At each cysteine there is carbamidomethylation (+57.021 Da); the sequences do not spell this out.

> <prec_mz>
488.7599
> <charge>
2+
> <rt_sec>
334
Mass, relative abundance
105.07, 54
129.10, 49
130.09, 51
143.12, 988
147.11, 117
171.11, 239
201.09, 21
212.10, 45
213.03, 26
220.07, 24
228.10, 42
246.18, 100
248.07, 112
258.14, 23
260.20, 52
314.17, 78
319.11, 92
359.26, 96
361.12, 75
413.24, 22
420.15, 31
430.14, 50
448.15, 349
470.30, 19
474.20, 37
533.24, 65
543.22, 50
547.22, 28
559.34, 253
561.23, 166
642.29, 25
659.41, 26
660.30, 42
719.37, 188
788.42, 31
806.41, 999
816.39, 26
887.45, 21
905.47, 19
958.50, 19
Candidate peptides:
* AVSCAEIVK (prob. 99%)
Calculated mass: 975.5059 Da
Intensity explained: 83%
Bonds covered: 7 of 8
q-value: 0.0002
Neutral mass: 975.505 Da
Order not fixed by the main ion series: A5-E6
Assignments: y1-H2O+ 129.10, y1-NH3+ 130.09, a2+ 143.12, y1+ 147.11, b2+ 171.11, int. AE 201.09, int. SC-CO 220.07, y2+ 246.18, int. SC 248.07, b3+ 258.14, int. AEI 314.17, int. SCA 319.11, y3+ 359.26, int. CAE 361.12, int. AEIV 413.24, int. SCAE 448.15, y4-H2O+ 470.30, int. CAEI 474.20, y5+ 559.34, y6+ 719.37, y7+ 806.41, y8+ 905.47

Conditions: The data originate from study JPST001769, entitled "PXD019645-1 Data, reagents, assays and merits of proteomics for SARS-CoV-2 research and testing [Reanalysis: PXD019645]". Proteolytic enzyme: trypsin. Mass spectrometer used: Orbitrap Fusion Lumos.